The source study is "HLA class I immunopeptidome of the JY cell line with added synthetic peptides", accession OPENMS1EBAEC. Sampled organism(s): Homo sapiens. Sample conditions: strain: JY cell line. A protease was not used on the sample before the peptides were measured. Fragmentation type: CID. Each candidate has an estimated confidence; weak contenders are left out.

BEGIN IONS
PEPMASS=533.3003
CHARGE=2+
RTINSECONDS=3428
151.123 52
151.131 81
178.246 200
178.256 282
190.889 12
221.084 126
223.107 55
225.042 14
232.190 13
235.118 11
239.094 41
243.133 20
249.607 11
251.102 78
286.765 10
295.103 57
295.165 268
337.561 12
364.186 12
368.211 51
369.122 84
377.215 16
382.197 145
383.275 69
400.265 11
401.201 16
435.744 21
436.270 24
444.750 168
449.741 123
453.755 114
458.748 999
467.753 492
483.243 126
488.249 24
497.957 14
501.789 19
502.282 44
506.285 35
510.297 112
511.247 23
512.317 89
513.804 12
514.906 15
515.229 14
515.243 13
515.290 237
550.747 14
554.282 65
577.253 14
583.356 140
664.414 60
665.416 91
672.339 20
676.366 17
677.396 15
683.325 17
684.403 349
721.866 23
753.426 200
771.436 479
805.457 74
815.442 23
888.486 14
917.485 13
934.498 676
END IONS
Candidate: RLLEATSYL
How sure: 0.99
PTMs: none; Molecular formula: C48H80N12O15; Calculated monoisotopic mass: 1064.5866 Da; Precursor mass error: -0.5 ppm; Share of listed intensity explained: 63%; Protein match: Lysine-specific histone demethylase 1A (KDM1A, O60341); Protein positions: 384-392; Organism: Homo sapiens; Neutral mass: 1064.586 Da; Order not fixed by the main ion series: R1-L3
Annotated peaks: {"b8-H2O++": 458.748, "b8": 934.498, "b8++": 467.753, "b7": 771.436, "b6": 684.403, "y2": 295.165, "b7-H2O": 753.426, "y3": 382.197, "b5": 583.356, "y4": 483.243, "b4": 512.317, "int. SY": 251.102, "b3": 383.275, "y5": 554.282, "int. SY-CO": 223.107, "int. LE": 243.133, "y6": 683.325, "b7-H2O++": 377.215, "y3-H2O": 364.186}